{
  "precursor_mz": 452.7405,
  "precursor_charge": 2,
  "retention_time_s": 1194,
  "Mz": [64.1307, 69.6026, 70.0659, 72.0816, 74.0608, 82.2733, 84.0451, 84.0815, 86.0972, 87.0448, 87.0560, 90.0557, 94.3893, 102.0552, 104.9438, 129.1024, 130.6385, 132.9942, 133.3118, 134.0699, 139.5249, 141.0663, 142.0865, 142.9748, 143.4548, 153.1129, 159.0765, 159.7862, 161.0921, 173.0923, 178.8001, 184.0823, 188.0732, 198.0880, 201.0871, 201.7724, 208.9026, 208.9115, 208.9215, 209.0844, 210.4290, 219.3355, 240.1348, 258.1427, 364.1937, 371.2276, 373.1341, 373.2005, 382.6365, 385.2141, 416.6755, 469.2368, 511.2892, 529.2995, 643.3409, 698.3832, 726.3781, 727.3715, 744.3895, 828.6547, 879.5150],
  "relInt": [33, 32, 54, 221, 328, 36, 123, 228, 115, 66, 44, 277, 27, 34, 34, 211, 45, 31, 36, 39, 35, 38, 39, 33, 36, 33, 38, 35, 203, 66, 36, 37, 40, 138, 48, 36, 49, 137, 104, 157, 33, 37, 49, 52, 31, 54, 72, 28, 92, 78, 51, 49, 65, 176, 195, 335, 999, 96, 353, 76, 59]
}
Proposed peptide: KELSANTAA
Estimated confidence: firm
Calculated monoisotopic mass: 903.4662 Da; Matched intensity: 56%; Backbone bonds with an ion: 6 of 8; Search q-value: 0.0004; From protein: Sorting nexin-2 (SNX2, O60749); Stretches of unproven order: K1-E2, S4-A5
Fragment ions:
m/z 74.06: imm T
m/z 84.05: imm E-H2O
m/z 84.08: imm K-NH3
m/z 86.10: imm L/I
m/z 87.06: imm N
m/z 90.06: y1
m/z 102.06: imm E
m/z 141.07: int(SA-H2O)
m/z 159.08: int(SA)
m/z 161.09: y2
m/z 173.09: int(TA)
m/z 240.13: b2-H2O
m/z 258.14: b2
m/z 371.23: b3
m/z 511.29: b5-H2O
m/z 529.30: b5
m/z 643.34: b6
m/z 726.38: b7-H2O
m/z 727.37: b7-NH3
m/z 744.39: b7

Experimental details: The sample was prepared from Homo sapiens. Sample details: material: ovarian tumor tissue; clinical group: high-grade serous ovarian carcinoma; extract: MHC class I immunoprecipitated peptides (W6/32). A protease was not used on the sample before the peptides were measured. Measurements were performed with Q Exactive HF as the instrument.